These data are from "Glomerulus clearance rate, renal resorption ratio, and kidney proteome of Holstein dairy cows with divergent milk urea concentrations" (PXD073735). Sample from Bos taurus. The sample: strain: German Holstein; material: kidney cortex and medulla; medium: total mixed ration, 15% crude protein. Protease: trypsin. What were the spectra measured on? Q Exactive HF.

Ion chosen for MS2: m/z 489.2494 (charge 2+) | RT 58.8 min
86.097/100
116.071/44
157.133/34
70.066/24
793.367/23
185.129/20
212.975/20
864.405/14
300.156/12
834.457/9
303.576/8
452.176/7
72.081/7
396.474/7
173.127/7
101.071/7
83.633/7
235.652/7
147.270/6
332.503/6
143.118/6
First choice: LADLLGEQP with a sodium ion in place of a proton (+21.982 Da); the site is not settled (90%)
Source protein: 2-oxo-4-hydroxy-4-carboxy-5-ureidoimidazoline decarboxylase (URAD, F1MIY5) | Residues: 162-170 | Organism: Bos taurus | Measured neutral mass: 976.484 Da
Interpreted peaks:
70.07 → imm P
86.10 → imm L/I
101.07 → imm Q
116.07 → y1
157.13 → a2
185.13 → b2
300.16 → b3
452.18 → y4
793.37 → y7
864.41 → y8